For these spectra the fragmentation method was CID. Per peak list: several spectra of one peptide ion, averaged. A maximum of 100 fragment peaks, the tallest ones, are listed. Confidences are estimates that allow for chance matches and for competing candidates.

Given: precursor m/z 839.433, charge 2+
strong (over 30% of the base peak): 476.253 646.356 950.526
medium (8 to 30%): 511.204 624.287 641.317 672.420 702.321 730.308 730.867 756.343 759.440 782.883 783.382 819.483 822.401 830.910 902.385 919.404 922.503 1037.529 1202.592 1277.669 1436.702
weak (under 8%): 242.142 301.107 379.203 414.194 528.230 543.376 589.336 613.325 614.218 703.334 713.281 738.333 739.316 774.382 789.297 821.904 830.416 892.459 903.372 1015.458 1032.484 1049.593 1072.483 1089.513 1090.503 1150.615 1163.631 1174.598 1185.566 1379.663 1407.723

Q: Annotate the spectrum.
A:
379.203	y3 +GFR
476.253	y4 +P
589.336	y5 +I
646.356	y6 +G
759.440	y7 +L
922.503	y8 +Y
1037.529	y9 +D
1150.615	y10 +L
1379.663	y12 +DN
1436.702	y13 +G
782.883	y14^2 +Q
242.142	b2 +LQ
414.194	b4 +GD
528.230	b5 +N
641.317	b6 +L
756.343	b7 +D
919.404	b8 +Y
1032.484	b9 +L
1089.513	b10 +G
1202.592	b11 +I
511.204	b5-NH3
624.287	b6-NH3
738.333	b7-H2O
739.316	b7-NH3
902.385	b8-NH3
1015.458	b9-NH3
1072.483	b10-NH3
1185.566	b11-NH3
613.325	a6
1174.598	a11
830.416	parent-H2O^2
830.910	parent-NH3^2
301.107	internal-QGD
783.382	y14^2+i
1090.503	b10+i

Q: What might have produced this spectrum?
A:
* LQGDNLDYLGIPGFR 99%

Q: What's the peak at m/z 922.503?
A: m/z: 922.503 | Ion: y8 | Description: the last 8 residues (YLGIPGFR), charge 1+

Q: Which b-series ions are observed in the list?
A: b2, b4, b5, b6, b7, b8, b9, b10 and b11.